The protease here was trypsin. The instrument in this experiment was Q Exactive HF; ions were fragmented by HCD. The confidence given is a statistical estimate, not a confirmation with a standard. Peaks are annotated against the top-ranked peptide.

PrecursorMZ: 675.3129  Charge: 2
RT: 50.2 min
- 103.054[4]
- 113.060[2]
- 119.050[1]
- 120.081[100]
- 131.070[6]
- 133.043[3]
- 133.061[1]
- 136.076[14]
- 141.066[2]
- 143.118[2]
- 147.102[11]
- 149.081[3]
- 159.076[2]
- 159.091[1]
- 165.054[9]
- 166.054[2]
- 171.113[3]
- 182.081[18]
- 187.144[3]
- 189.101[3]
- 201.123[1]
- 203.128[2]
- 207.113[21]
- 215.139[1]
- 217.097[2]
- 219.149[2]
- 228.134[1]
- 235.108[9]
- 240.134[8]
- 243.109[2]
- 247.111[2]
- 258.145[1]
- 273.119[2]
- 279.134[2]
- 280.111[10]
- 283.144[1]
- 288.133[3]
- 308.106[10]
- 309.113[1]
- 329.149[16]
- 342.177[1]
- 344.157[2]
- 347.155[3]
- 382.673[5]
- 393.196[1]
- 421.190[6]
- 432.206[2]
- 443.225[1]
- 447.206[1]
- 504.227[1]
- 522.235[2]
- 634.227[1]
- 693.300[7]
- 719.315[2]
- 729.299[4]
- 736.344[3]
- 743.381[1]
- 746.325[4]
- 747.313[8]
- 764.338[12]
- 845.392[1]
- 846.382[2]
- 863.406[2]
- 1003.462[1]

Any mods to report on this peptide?
Yes. To be listed: carbamidomethylation on C1.

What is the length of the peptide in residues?
It contains 12 residues.

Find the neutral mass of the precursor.
1348.611 Da, the result of (m/z minus 1.00728) times 2.

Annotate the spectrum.
182.08 is y1, 329.15 is y2, 308.11 is b2, 421.19 is b3, 522.24 is b4, 693.30 is b6, 764.34 is b7, 863.41 is b8, 504.23 is b4-H2O, 746.33 is b7-H2O, 747.31 is b7-NH3, 845.39 is b8-H2O, 846.38 is b8-NH3, 1003.46 is b10-H2O, 133.04 is a1, 280.11 is a2, 393.20 is a3, 736.34 is a7, 141.07 is int. AS-H2O, 143.12 is int. AV-CO, 159.08 is int. AS, 171.11 is int. AV, 187.14 is int. IT-CO, 207.11 is int. SF-CO, 215.14 is int. IT, 217.10 is int. SF-H2O, 228.13 is int. GAV, 235.11 is int. SF, 240.13 is int. VAS-H2O, 243.11 is int. NGA, 258.15 is int. VAS, 273.12 is int. TNG, 342.18 is int. NGAV, 344.16 is int. TNGA, 120.08 is Imm-F, 136.08 is Imm-Y

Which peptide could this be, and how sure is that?
C[Carbamidomethyl]FITNGAVASFY
Est. probability: 0.99

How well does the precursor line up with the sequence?
Theory gives m/z 675.3134; the error is then -0.7 ppm.